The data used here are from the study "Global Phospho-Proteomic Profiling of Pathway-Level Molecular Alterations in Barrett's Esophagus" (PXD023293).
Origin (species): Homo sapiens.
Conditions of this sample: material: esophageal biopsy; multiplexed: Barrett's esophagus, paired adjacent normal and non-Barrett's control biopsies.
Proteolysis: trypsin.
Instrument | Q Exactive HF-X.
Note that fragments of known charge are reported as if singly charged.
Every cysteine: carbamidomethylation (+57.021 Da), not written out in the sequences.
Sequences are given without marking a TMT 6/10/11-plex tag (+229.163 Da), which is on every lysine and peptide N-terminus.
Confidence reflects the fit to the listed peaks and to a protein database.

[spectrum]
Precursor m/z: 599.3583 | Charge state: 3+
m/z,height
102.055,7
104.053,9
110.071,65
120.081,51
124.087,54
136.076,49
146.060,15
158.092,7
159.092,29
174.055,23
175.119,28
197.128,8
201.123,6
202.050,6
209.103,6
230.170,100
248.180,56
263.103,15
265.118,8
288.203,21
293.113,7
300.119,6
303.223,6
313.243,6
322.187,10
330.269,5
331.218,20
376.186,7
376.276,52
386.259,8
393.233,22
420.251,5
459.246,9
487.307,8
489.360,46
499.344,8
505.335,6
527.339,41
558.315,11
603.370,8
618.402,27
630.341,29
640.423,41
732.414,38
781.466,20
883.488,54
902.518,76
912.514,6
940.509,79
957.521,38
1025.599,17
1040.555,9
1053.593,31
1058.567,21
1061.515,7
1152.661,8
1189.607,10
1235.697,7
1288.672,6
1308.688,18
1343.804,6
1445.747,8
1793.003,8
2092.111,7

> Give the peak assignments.
ion	m/z
y1 +K	376.276
y2 +I	489.360
y3 +E	618.402
y4 +Y	781.466
b1 +T	331.218
b3 +PV	527.339
b4 +L	640.423
b6 +FD	902.518
a1	303.223
a3	499.344
internal LFD	376.186
imm(E)	102.055
imm(F)	120.081
imm(Y)	136.076
tag ion	230.170

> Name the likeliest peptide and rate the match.
TPVLFDIYEIK, 99%

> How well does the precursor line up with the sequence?
theoretical_mz=599.3585; error=-0.4 ppm.